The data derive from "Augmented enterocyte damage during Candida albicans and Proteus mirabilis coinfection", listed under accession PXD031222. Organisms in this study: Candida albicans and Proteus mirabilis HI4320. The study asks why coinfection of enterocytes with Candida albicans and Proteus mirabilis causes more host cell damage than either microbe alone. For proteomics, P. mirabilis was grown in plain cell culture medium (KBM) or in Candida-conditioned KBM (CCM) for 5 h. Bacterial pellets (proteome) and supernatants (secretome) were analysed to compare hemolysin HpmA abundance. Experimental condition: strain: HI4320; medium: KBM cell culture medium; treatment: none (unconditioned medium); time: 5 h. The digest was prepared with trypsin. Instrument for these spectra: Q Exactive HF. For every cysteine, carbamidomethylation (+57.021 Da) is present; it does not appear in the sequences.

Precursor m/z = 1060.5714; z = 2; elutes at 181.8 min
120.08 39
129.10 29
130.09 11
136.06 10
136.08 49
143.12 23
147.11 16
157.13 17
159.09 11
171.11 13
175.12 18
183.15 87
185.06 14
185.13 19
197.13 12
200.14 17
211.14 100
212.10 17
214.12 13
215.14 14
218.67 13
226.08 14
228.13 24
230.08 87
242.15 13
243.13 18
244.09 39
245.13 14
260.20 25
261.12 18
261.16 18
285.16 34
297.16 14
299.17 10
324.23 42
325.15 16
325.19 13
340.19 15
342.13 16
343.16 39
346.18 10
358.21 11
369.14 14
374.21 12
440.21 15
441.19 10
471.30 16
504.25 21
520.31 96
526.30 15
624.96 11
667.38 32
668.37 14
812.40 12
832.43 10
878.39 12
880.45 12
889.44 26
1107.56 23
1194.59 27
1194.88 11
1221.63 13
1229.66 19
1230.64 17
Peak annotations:
immonium F	120.08
y1-H2O	129.10
y1-NH3	130.09
immonium Y	136.08
y1	147.11
b2	230.08
y2	260.20
internal-IPI	324.23
b3-H2O	325.15
internal-PDE	342.13
b3	343.16
internal-PYL	374.21
b4	440.21
internal-PDEV	441.19
y4	520.31
y5	667.38
y9	1107.56
y10	1194.59
Peptide matches:
  DNIPIIFLSPDEVFPYLK (99%)
PTMs: none
Calculated monoisotopic mass: 2119.1241 Da
Precursor mass error: +1.9 ppm
Protein: Elongation factor Tu (PMI1141, B4EVT0)
Neutral mass: 2119.128 Da
Residues the ladder does not order: D1-N2, I5-L8, P10-V13, P15-Y16
Further peaks fit a co-eluting peptide: AVNIQAGSDENVLGAIGGAVLGGLLGNTIGGGTGR, 3+, precursor 1060.23. Ions: b2 171.11, y1 175.12, b3 285.16, b5 526.30, y9 832.43, y10 889.44, y14 1229.66